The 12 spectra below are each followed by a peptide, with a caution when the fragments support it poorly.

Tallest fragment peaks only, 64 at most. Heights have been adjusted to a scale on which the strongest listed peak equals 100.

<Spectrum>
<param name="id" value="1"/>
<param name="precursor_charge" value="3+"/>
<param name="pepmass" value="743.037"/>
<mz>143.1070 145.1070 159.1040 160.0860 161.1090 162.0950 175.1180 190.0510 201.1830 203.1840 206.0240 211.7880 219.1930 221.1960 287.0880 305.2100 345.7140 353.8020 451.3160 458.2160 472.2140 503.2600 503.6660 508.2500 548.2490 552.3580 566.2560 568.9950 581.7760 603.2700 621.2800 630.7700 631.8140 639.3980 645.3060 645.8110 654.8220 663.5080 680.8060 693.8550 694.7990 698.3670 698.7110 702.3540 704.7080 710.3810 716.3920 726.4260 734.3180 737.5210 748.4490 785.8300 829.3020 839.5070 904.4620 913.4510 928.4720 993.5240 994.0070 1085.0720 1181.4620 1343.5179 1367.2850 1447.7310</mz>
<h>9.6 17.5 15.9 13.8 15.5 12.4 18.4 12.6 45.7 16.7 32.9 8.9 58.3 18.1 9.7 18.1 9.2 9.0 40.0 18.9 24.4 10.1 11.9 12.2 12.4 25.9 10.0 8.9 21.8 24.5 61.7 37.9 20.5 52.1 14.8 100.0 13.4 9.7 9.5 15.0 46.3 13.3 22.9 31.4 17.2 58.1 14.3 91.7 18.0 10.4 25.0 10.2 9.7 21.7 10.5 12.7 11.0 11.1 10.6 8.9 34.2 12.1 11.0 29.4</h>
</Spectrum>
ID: (+304.21)-GRS(+79.97)EESTEQLSSTK(+304.21) (low, 55%) or (+304.21)-GRSEES(+79.97)TEQLSSTK(+304.21) (very low, 25%) or (+304.21)-GRSEEST(+79.97)EQLSSTK(+304.21) (very low, 15%)
The fragments leave the site open.
Ion assignments under the best match:
tag ion: 305.2100
y1: 451.3160
b5(2+): 472.2140
y2: 552.3580
b7(2+): 566.2560
b8-H3PO4(2+): 581.7760
b8(2+): 630.7700
y3: 639.3980
b9-H3PO4(2+): 645.8110
b9(2+): 694.7990
y10-H2O(2+): 698.3670
b10-H3PO4(2+): 702.3540
precursor-H3PO4(3+): 710.3810
b4-H3PO4: 716.3920
y4: 726.4260
y5: 839.5070

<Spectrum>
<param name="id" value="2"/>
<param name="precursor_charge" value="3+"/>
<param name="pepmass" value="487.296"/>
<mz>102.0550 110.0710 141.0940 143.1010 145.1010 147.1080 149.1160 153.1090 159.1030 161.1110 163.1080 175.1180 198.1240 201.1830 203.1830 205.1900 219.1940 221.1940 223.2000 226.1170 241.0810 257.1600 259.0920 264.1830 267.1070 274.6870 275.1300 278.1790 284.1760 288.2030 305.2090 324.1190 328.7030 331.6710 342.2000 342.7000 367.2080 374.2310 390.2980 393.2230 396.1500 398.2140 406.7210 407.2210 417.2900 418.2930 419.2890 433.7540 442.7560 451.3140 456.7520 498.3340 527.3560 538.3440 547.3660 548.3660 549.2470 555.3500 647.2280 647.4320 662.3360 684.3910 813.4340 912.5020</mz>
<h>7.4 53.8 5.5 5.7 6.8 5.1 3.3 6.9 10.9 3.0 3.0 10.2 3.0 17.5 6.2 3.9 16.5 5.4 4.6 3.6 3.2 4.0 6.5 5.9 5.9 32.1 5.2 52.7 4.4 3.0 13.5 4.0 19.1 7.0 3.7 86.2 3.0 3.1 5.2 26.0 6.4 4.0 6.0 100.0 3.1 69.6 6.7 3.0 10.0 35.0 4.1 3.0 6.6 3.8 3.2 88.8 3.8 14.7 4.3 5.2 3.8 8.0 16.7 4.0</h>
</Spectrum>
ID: (+304.21)-LHEEVPK(+304.21) (very high, 99%)
Ion assignments:
Imm-E: 102.0550
Imm-H: 110.0710
internal-EE-H2O: 241.0810
internal-EE: 259.0920
internal-HE: 267.1070
y2(2+): 274.6870
b2(2+): 278.1790
tag ion: 305.2090
b3(2+): 342.7000
a1: 390.2980
internal-HEE: 396.1500
b4-H2O(2+): 398.2140
b4(2+): 407.2210
b1: 418.2930
y1: 451.3140
b5(2+): 456.7520
a2: 527.3560
y2: 548.3660
b2: 555.3500
y3: 647.4320
b3: 684.3910
b4: 813.4340
b5: 912.5020

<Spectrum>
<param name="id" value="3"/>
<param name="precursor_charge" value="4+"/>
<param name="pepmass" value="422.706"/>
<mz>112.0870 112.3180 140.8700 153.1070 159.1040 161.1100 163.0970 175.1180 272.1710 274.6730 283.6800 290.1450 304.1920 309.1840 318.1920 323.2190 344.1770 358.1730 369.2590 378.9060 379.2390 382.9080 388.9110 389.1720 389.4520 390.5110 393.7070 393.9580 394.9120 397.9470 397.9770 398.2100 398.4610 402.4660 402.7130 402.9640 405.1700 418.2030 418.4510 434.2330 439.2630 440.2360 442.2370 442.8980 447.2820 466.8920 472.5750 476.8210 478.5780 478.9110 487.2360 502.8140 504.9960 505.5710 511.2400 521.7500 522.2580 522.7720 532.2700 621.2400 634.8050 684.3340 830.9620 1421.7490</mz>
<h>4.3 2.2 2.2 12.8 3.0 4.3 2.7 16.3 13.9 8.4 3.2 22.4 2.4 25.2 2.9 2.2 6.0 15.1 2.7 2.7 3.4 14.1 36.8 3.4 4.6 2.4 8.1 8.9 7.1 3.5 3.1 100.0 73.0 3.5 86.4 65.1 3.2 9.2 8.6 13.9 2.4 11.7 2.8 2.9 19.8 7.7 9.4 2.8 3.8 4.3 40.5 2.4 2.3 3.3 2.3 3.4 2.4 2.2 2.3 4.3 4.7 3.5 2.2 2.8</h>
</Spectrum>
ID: (+304.21)-SRS(+79.97)PVRSEDDR (very high, 99%)
Ion assignments:
Imm-R-NH3: 112.0870
y1: 175.1180
b2(2+): 274.6730
y2: 290.1450
b3-H3PO4(2+): 309.1840
b3(2+): 358.1730
y6(2+): 389.1720
precursor-H3PO4(4+): 398.2100
precursor-H3PO4(4+) isotope: 398.4610
y3: 405.1700
precursor-H2O(4+): 418.2030
precursor-NH3(4+): 418.4510
b9(3+): 466.8920
y8(2+): 487.2360
y9-H3PO4(2+): 521.7500
y5: 621.2400

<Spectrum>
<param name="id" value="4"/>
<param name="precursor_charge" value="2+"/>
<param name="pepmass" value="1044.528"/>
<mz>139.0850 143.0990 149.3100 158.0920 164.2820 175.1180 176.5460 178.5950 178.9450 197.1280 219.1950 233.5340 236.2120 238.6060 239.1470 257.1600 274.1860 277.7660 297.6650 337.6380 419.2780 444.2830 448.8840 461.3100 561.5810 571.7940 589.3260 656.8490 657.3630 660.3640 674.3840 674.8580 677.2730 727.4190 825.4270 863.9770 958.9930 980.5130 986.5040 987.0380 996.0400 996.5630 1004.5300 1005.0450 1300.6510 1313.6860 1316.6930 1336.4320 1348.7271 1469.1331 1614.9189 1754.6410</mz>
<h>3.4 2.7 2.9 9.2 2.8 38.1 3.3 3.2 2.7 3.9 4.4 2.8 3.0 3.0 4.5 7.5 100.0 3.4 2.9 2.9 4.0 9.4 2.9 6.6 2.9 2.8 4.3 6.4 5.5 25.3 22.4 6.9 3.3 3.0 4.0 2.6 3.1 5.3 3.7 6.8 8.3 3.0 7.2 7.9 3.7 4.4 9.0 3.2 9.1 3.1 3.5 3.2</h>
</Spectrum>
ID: (+304.21)-RGSS(+79.97)PVMITDALSDVR (moderate, 80%) or (+304.21)-RGS(+79.97)SPVMITDALSDVR (very low, 10%)
The fragments leave the site open.
Ion assignments under the best match:
y1-NH3: 158.0920
y1: 175.1180
internal-PV: 197.1280
y2-NH3: 257.1600
y2: 274.1860
b1: 461.3100
y5: 589.3260
y6: 660.3640
b4-H3PO4: 674.3840

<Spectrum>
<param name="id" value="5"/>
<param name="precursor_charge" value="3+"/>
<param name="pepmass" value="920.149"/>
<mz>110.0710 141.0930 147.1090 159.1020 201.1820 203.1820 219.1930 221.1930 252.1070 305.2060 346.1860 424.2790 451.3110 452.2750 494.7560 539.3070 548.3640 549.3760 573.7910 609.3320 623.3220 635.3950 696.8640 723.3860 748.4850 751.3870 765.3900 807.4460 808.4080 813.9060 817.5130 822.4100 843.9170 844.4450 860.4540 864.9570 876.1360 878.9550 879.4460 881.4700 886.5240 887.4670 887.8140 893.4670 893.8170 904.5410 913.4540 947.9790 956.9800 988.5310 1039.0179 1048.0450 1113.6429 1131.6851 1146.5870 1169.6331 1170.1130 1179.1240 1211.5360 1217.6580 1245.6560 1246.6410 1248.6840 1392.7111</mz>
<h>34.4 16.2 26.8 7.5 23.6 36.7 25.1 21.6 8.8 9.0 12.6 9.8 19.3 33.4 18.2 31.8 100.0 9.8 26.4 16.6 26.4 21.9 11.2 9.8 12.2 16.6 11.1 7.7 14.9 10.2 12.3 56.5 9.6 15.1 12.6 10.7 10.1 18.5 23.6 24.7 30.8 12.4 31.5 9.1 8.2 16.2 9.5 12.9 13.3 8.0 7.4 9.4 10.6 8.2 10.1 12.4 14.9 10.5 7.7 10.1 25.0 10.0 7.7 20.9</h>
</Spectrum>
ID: (+304.21)-FSPSHQTGVFHNLSS(+79.97)LSPK(+304.21) (moderate, 80%) or (+304.21)-FSPSHQTGVFHNLS(+79.97)SLSPK(+304.21) (very low, 15%)
The fragments leave the site open.
Ion assignments under the best match:
Imm-H: 110.0710
internal-HN: 252.1070
a1: 424.2790
y1: 451.3110
b1: 452.2750
b6(2+): 494.7560
b2: 539.3070
y2: 548.3640
b8(2+): 573.7910
b9(2+): 623.3220
y3: 635.3950
b10(2+): 696.8640
b4: 723.3860
y4: 748.4850
b11(2+): 765.3900
b12-NH3(2+): 813.9060
y5-H3PO4: 817.5130
b12(2+): 822.4100
b5: 860.4540
b13(2+): 878.9550
precursor-H3PO4(3+): 887.4670
y6-H3PO4: 904.5410
b14-H2O(2+): 913.4540
b15-H3PO4(2+): 956.9800
b6: 988.5310
y8-H3PO4: 1131.6851
b8: 1146.5870
b9: 1245.6560
b10: 1392.7111

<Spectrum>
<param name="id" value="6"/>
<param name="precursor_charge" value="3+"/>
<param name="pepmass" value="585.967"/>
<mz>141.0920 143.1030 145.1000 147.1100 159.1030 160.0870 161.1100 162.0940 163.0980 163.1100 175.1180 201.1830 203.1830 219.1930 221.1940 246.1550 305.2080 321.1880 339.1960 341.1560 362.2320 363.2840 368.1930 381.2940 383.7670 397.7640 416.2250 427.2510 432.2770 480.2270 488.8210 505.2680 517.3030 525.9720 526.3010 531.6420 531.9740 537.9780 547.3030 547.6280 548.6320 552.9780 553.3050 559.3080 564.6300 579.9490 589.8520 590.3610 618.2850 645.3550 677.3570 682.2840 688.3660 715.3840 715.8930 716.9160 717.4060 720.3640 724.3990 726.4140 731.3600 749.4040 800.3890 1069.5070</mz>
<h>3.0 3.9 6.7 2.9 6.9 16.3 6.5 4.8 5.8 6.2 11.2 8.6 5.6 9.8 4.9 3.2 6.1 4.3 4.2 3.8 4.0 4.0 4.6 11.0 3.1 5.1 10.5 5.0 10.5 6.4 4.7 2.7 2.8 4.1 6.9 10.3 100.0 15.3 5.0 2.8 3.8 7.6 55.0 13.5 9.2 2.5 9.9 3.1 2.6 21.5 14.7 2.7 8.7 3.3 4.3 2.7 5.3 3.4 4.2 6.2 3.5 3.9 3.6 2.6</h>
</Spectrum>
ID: (+304.21)-GK(+304.21)S(+79.97)ISDM(+15.99)SAR (very high, 98%)
Ion assignments:
y1: 175.1180
y2: 246.1550
b1: 362.2320
b2(2+): 397.7640
y4-CH4SO: 416.2250
b3-H3PO4(2+): 432.2770
y4: 480.2270
b4-H3PO4(2+): 488.8210
precursor-H3PO4(3+): 553.3050
precursor-CH4SO(3+): 564.6300
b6-H3PO4(2+): 589.8520
y6-CH4SO: 618.2850
y6: 682.2840
y7-CH4SO: 731.3600

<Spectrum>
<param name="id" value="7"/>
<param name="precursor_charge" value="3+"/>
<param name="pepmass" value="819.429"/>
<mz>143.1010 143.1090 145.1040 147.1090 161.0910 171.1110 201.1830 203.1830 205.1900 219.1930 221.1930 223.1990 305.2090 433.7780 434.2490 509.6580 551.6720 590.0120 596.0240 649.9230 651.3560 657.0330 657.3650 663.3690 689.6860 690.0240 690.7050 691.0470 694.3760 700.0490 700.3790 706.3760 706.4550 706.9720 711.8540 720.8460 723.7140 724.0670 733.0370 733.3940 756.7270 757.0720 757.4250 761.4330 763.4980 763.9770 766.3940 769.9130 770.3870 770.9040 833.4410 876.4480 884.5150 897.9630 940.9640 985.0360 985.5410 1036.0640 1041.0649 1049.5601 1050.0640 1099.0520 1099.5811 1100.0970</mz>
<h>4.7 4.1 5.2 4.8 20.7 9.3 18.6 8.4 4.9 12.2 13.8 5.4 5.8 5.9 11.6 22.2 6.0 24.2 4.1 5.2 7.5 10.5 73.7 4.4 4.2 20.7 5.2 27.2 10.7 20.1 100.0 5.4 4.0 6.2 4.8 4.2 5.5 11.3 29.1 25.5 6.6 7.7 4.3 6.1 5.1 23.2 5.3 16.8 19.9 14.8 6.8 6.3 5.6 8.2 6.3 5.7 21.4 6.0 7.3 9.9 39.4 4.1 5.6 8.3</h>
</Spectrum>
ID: (+304.21)-EK(+304.21)K(+304.21)LDGS(+79.97)DSDEVAA (high, 85%) or (+304.21)-EK(+304.21)K(+304.21)LDGSDS(+79.97)DEVAA (very low, 15%)
The fragments leave the site open.
Ion assignments under the best match:
y2: 161.0910
tag ion: 305.2090
b2(2+): 433.7780
b1: 434.2490
b3(2+): 649.9230
b4(2+): 706.4550
b5(2+): 763.9770
b8-H3PO4(2+): 884.5150
b10-H3PO4(2+): 985.5410
b11-H3PO4(2+): 1050.0640
b11(2+): 1099.0520
b12-H3PO4(2+): 1099.5811

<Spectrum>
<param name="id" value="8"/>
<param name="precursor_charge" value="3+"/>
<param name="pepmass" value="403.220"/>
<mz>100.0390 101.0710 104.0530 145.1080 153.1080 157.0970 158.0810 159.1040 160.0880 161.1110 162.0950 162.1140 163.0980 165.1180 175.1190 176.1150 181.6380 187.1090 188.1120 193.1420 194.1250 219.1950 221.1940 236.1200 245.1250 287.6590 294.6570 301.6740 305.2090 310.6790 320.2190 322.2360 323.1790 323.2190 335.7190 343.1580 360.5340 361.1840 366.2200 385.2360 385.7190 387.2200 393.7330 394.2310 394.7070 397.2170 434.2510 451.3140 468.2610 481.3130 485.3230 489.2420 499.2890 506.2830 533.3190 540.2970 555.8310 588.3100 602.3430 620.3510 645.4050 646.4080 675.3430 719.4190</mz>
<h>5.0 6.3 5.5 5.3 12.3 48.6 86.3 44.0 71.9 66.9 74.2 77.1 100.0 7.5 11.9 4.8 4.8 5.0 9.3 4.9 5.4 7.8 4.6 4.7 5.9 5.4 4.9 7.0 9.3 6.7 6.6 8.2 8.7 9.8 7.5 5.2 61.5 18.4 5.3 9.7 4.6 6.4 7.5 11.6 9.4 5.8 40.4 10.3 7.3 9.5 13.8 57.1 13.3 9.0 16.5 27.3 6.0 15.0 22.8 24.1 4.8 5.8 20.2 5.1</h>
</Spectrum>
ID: (+304.21)-EVSVQADR (high, 90%)
Ion assignments:
Imm-Q: 101.0710
y1: 175.1190
y4-H2O(2+): 236.1200
y4(2+): 245.1250
y5(2+): 294.6570
y3: 361.1840
precursor-H2O(3+): 397.2170
b1: 434.2510
y4: 489.2420
b2: 533.3190
y5: 588.3100
b3-H2O: 602.3430
b3: 620.3510
y6: 675.3430
b4: 719.4190

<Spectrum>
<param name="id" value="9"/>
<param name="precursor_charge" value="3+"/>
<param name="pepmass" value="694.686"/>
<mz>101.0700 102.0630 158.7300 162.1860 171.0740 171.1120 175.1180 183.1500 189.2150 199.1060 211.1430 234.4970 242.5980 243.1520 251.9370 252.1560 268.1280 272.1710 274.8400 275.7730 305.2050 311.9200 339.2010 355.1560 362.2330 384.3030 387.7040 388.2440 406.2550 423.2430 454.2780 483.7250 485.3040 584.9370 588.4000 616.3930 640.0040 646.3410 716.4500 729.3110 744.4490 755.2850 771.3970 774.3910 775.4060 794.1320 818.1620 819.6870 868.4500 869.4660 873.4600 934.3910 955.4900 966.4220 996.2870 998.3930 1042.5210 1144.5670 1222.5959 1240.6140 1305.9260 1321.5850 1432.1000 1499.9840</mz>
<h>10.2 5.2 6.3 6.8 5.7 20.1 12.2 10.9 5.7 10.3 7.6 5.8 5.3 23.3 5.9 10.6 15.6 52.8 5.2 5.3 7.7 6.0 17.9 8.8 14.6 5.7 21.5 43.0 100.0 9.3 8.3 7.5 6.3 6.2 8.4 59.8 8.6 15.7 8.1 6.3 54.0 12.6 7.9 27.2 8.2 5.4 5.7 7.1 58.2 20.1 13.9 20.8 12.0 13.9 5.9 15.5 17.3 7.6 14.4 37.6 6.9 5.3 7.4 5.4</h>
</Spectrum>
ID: (+304.21)-TPIQPTSSPSTELS(+79.97)PR (very high, 98%)
Ion assignments:
Imm-Q: 101.0700
internal-PT-CO: 171.1120
y1: 175.1180
internal-PI-CO: 183.1500
internal-PT: 199.1060
internal-PI: 211.1430
y2: 272.1710
internal-PIQ: 339.2010
b1: 406.2550
y4-H3PO4: 454.2780
b2-H2O: 485.3040
a3: 588.4000
b3: 616.3930
b4: 744.4490
y7-H3PO4: 771.3970
y8-H3PO4: 868.4500
y9-H3PO4: 955.4900
y8: 966.4220
y10-H3PO4: 1042.5210
y12-H3PO4: 1240.6140

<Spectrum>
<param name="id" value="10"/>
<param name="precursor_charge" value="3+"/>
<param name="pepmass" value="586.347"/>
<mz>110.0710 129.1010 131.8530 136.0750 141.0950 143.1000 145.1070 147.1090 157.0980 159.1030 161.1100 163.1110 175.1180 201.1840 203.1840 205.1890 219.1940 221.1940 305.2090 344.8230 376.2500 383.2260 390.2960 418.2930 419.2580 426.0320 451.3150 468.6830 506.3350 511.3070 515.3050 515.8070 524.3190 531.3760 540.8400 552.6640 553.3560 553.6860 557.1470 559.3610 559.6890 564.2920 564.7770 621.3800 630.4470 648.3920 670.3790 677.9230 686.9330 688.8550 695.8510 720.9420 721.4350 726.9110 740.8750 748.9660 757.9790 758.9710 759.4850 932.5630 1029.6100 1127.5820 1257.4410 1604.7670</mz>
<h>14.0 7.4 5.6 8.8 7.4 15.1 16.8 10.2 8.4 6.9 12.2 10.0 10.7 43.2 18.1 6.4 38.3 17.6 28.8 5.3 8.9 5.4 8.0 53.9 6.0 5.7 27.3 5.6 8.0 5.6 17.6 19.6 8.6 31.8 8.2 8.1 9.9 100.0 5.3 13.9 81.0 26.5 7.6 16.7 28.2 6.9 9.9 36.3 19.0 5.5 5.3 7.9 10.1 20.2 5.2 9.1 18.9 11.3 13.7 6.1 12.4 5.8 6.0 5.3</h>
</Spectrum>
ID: (+304.21)-LLVPGARS(+79.97)QK(+304.21) (very high, 99%)
Ion assignments:
tag ion: 305.2090
a1: 390.2960
b1: 418.2930
y1: 451.3150
b7(2+): 506.3350
y7-H3PO4(2+): 515.3050
y7-H3PO4(2+) isotope: 515.8070
b2: 531.3760
b8-H3PO4(2+): 540.8400
precursor-H3PO4(3+): 553.6860
y7(2+): 564.2920
y9-H3PO4(2+): 621.3800
b3: 630.4470
y3-H3PO4: 648.3920
y9(2+): 670.3790
y6-H3PO4: 932.5630
y7-H3PO4: 1029.6100
y7: 1127.5820

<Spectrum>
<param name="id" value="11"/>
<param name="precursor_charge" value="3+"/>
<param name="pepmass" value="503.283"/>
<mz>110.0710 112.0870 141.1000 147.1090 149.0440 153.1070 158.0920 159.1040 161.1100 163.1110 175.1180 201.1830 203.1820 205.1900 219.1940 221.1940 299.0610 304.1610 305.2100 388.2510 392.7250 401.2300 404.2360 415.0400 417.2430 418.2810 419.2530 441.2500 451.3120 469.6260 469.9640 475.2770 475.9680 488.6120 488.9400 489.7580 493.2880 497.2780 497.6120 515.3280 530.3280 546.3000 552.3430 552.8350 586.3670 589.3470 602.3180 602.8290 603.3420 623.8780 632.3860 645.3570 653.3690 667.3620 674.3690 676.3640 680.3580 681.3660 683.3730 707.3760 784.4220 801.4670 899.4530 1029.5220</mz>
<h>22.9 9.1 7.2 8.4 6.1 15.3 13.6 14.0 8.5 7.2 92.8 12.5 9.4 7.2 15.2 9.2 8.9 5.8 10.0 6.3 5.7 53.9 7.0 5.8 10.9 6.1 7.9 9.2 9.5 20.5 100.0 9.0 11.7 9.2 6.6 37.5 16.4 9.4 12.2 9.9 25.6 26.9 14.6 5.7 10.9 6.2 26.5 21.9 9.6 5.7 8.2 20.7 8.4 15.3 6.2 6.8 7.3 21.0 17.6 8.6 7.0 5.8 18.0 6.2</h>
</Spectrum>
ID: (+304.21)-TSVDRDIIER (very high, 99%)
Ion assignments:
Imm-R-NH3: 112.0870
y1-NH3: 158.0920
y1: 175.1180
y2: 304.1610
tag ion: 305.2100
y6(2+): 401.2300
y3: 417.2430
b2-H2O: 475.2770
b6(2+): 489.7580
b2: 493.2880
precursor-H2O(3+): 497.2780
precursor-NH3(3+): 497.6120
y4: 530.3280
b7(2+): 546.3000
y5: 645.3570
b9(2+): 667.3620
b4: 707.3760
y6-NH3: 784.4220
y7-NH3: 899.4530

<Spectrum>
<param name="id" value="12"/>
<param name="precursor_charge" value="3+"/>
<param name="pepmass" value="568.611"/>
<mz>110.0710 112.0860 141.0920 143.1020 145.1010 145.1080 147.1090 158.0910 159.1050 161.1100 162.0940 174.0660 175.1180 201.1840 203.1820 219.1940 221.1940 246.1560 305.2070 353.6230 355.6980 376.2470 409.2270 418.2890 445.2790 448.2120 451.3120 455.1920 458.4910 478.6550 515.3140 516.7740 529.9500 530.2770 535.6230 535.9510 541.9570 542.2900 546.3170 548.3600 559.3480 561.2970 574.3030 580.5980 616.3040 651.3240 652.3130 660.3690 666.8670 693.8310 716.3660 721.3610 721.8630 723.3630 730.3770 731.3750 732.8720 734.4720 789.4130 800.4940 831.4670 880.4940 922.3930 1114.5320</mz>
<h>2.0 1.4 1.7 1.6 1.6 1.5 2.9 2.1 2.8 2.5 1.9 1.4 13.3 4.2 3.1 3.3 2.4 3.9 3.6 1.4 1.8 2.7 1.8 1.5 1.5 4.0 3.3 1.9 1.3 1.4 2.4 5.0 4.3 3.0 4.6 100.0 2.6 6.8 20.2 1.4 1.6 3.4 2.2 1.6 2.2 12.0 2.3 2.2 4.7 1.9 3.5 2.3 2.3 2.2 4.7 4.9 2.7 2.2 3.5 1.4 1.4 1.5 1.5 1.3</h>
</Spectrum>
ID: (+304.21)-AES(+79.97)SREVLSGER (high, 95%)
Ion assignments:
Imm-R-NH3: 112.0860
y1-NH3: 158.0910
y1: 175.1180
b1: 376.2470
b5-H3PO4(2+): 409.2270
y4: 448.2120
y9(2+): 516.7740
precursor-H3PO4(3+): 535.9510
y5: 561.2970
b3-H3PO4: 574.3030
y6: 660.3690
b11-H3PO4(2+): 716.3660
y7: 789.4130

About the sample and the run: Material from Phaeodactylum tricornutum was analysed. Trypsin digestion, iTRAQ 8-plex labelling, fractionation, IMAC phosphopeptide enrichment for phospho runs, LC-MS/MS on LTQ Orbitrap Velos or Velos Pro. The proteins were cleaved with trypsin. Measurements were performed with LTQ Orbitrap Velos as the instrument.